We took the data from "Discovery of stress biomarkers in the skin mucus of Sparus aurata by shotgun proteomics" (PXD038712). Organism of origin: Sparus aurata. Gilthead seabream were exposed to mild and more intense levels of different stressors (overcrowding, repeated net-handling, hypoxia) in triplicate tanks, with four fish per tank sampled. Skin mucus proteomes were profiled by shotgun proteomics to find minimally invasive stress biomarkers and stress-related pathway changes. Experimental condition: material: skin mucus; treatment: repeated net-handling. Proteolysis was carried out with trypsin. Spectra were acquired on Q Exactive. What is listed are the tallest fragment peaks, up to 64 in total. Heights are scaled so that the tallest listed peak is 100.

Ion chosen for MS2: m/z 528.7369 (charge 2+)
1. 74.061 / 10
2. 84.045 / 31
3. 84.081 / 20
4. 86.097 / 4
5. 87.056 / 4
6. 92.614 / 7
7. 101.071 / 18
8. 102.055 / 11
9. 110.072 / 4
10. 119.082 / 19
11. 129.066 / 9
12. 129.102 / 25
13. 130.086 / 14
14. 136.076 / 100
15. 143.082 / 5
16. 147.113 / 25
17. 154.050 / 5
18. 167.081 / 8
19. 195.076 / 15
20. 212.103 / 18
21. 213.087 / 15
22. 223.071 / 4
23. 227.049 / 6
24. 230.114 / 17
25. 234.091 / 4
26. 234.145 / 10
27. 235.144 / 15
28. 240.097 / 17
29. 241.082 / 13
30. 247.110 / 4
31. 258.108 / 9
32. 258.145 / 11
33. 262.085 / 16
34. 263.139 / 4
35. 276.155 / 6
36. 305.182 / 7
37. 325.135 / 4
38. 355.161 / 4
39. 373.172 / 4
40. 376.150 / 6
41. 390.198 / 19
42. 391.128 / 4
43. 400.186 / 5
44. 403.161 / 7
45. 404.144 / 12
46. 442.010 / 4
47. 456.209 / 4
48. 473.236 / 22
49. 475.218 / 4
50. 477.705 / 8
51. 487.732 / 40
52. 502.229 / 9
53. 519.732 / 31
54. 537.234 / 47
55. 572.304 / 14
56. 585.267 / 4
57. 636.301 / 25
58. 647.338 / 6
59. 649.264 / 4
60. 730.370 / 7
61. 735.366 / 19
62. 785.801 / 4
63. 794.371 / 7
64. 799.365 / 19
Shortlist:
  QEYVM[Oxidation]NEK, probability 0.99
Precursor mass error: -0.1 ppm | Intensity explained: 71% | Cleavages seen: 6 of 7 | Species: Sparus aurata | Measured neutral mass: 1055.459 Da
Fragment assignments: 147.113 is y1, 276.155 is y2, 390.198 is y3, 537.234 is y4, 636.301 is y5, 799.365 is y6, 400.186 is y6++, 258.108 is b2, 129.102 is y1-H2O, 130.086 is y1-NH3, 258.145 is y2-H2O, 373.172 is y3-NH3, 473.236 is y4-CH4SO, 572.304 is y5-CH4SO, 735.366 is y6-CH4SO, 240.097 is b2-H2O, 241.082 is b2-NH3, 403.161 is b3-H2O, 404.144 is b3-NH3, 502.229 is b4-H2O, 649.264 is b5-H2O, 101.071 is a1, 230.114 is a2, 519.732 is precursor-H2O++, 234.091 is internal M[Oxidation]N-CO, 235.144 is internal YV-CO, 247.110 is internal VM[Oxidation], 262.085 is internal M[Oxidation]N, 263.139 is internal YV, 391.128 is internal M[Oxidation]NE, 84.045 is immonium E-H2O, 84.081 is immonium K-NH3, 87.056 is immonium N, 102.055 is immonium E, 136.076 is immonium Y